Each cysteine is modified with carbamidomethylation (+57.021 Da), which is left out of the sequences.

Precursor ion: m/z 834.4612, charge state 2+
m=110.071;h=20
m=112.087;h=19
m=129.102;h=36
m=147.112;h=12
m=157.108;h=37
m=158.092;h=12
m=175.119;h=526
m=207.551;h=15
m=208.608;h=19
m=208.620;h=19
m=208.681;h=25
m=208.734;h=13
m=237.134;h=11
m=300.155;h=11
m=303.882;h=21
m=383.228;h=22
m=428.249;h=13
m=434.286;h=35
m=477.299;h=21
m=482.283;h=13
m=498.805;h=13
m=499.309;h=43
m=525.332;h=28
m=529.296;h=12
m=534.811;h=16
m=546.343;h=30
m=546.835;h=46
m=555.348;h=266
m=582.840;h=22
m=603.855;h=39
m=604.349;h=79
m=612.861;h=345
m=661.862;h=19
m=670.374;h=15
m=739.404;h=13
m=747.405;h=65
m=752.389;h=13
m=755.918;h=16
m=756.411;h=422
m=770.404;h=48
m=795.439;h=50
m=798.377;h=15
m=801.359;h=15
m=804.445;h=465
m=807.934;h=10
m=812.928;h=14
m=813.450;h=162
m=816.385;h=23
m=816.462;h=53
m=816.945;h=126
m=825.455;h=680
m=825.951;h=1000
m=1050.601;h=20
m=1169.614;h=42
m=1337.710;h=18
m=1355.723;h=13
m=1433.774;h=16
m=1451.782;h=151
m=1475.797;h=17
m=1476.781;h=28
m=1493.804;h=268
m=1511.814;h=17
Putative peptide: LSQDDLEIVRPARR
How sure: 99%
Modifications: none; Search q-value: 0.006; Observed mass: 1666.908 Da
Peak labels:
* 175.119 = y1
* 499.309 = y4
* 434.286 = y7(2+)
* 498.805 = y8(2+)
* 555.348 = y9(2+)
* 612.861 = y10(2+)
* 670.374 = y11(2+)
* 801.359 = b7
* 1169.614 = b10
* 1337.710 = b12
* 1493.804 = b13
* 747.405 = b13(2+)
* 157.108 = y1-H2O
* 158.092 = y1-NH3
* 482.283 = y4-NH3
* 546.343 = y9-H2O(2+)
* 546.835 = y9-NH3(2+)
* 603.855 = y10-H2O(2+)
* 604.349 = y10-NH3(2+)
* 661.862 = y11-NH3(2+)
* 1475.797 = b13-H2O
* 1476.781 = b13-NH3
* 825.455 = p-H2O(2+)
* 825.951 = p-NH3(2+)
* 112.087 = imm R-NH3

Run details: Taxon: Homo sapiens. Peptides were generated by digestion with trypsin. Instrument: Q Exactive; fragmentation: HCD.